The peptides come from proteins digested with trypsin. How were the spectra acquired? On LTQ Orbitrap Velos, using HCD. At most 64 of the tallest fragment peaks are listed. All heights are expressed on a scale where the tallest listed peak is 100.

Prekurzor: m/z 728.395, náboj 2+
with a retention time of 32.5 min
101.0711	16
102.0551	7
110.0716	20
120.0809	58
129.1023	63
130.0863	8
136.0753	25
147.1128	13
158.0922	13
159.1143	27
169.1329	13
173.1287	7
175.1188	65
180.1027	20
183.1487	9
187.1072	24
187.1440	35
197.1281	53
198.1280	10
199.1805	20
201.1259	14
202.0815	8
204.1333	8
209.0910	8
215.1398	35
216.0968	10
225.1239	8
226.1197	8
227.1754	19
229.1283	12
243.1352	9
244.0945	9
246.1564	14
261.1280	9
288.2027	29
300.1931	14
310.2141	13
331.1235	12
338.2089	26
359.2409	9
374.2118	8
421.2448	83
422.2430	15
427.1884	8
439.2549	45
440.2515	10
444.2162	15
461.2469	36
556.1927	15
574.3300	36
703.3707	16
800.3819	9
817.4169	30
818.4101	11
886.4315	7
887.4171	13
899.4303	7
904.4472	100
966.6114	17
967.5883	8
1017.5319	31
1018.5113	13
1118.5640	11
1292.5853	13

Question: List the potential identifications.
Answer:
- (pyro)-QLLTLSNELSQAR [secure, 99%]

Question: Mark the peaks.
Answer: 101.0711 = imm. Q | 102.0551 = imm. E | 158.0922 = y1-NH3 | 175.1188 = y1 | 187.1440 = int(LT-CO) | 197.1281 = a2 | 199.1805 = int(LL-CO) | 202.0815 = int(SN) | 215.1398 = int(LT) | 216.0968 = int(SQ) | 225.1239 = b2 | 227.1754 = int(LL) | 229.1283 = y2-NH3 | 243.1352 = int(EL) | 244.0945 = int(NE) | 246.1564 = y2 | 310.2141 = a3 | 331.1235 = int(SNE) | 338.2089 = b3 | 374.2118 = y3 | 421.2448 = b4-H2O | 439.2549 = b4 | 444.2162 = y4-NH3 | 461.2469 = y4 | 574.3300 = y5 | 703.3707 = y6 | 800.3819 = y7-NH3 | 817.4169 = y7 | 886.4315 = y8-H2O | 887.4171 = y8-NH3 | 904.4472 = y8 | 1017.5319 = y9

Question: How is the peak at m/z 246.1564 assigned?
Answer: mz=246.1564; ion=y2; description=the last 2 residues (AR), charge 1+

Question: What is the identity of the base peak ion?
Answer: You are looking at y8 at m/z 904.4472, which corresponds to the last 8 residues (SNELSQAR), charge 1+.

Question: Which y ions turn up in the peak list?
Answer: y1, y2, y3, y4, y5, y6, y7, y8 and y9.

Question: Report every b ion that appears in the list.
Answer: b2, b3 and b4.